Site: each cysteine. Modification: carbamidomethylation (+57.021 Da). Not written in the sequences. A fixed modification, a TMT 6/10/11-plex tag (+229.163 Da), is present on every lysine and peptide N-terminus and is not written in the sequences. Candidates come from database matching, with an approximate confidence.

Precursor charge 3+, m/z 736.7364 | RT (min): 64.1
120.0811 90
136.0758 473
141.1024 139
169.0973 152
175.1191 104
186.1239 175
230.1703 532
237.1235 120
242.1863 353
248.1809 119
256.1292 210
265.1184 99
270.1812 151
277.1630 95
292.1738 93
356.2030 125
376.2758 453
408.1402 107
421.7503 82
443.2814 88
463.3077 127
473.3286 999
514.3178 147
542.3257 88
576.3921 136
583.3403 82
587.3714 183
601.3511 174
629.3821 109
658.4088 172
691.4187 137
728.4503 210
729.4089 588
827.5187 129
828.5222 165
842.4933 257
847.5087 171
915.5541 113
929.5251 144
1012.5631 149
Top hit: VNASQLSTYEDLANPK (prob. 99%)
Modifications: only the fixed ones
Monoisotopic mass: 2207.1840 Da
From protein: Iron deficiency-induced protein A (idiA, Q31L64)
Position in protein: 153-168
Taxon: Synechococcus elongatus
Peak assignments: {"imm. Y": 136.0758, "whole tag": 230.1703, "int TY-CO": 237.1235, "int TY": 265.1184, "y1": 376.2758, "int YED": 408.1402, "b2": 443.2814, "y2": 473.3286, "b3": 514.3178, "b4-H2O": 583.3403, "y3": 587.3714, "b4": 601.3511, "y4": 658.4088, "b5": 729.4089, "b6": 842.4933, "b7": 929.5251, "b8-H2O": 1012.5631}

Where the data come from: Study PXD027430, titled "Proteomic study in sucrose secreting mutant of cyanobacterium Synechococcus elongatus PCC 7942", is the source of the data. The sample analysed here came from Synechococcus elongatus PCC 7942 = FACHB-805. The sample: strain: PCC 7942. Peptides were generated by digestion with trypsin. These spectra were measured on Q Exactive HF.